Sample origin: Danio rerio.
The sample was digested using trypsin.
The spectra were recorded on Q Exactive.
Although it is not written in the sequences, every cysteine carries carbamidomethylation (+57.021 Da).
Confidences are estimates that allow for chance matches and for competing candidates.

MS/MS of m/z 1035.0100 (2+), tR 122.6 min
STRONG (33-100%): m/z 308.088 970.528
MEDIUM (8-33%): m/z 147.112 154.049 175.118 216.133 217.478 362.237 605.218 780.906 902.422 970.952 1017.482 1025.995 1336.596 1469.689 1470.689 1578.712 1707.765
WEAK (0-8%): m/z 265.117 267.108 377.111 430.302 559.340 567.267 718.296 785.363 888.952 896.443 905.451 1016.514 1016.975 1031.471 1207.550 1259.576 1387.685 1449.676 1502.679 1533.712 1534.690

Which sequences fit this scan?
YETDAIQRTEELEESKK (firm)

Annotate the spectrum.
1026.00 -> p-H2O++, 1707.77 -> b14, 780.91 -> y13++, 147.11 -> y1, 1336.60 -> b11, 362.24 -> y3, 1578.71 -> b13, 1207.55 -> b10, 1449.68 -> b12, 888.95 -> y15++, 265.12 -> a2

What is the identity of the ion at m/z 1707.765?
That peak, m/z 1707.765, is b14: the first 14 residues (YETDAIQRTEELEE), charge 1+.